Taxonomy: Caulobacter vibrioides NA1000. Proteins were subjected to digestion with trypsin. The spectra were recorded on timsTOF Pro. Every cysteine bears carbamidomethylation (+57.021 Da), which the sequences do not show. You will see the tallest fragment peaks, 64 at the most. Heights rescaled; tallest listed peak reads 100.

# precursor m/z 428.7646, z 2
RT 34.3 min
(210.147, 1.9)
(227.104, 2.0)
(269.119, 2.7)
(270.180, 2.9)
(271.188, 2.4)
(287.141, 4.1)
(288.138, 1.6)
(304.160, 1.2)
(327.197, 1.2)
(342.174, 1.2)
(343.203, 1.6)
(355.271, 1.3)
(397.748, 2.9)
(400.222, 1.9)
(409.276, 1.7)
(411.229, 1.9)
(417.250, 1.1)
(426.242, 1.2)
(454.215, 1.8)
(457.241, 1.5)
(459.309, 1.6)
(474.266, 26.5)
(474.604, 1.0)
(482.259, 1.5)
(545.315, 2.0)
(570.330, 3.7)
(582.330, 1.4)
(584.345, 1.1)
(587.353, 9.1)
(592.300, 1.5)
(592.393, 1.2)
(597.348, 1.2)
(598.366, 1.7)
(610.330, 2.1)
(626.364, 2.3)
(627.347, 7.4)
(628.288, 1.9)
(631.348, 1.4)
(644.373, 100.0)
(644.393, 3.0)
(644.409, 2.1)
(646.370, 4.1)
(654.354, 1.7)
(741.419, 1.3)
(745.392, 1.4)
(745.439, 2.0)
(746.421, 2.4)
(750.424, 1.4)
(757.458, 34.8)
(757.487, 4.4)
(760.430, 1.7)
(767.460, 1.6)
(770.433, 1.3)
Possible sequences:
  VLGLGLER (confidence 99%)
Chemical formula: C38H69N11O11
Mass error: -3.7 ppm
Explained intensity: 73%
Bonds covered: 6 of 7
Source protein: DadA-related amino acid oxidase (CCNA_02414, A0A0H3C908)
Organism: Caulobacter vibrioides
Residues the ladder does not order: E7-R8
Peak annotations:
304.160 → y2
417.250 → y3
474.266 → y4
587.353 → y5
644.373 → y6
757.458 → y7
270.180 → b3
287.141 → y2-NH3
400.222 → y3-NH3
457.241 → y4-NH3
570.330 → y5-NH3
626.364 → y6-H2O
627.347 → y6-NH3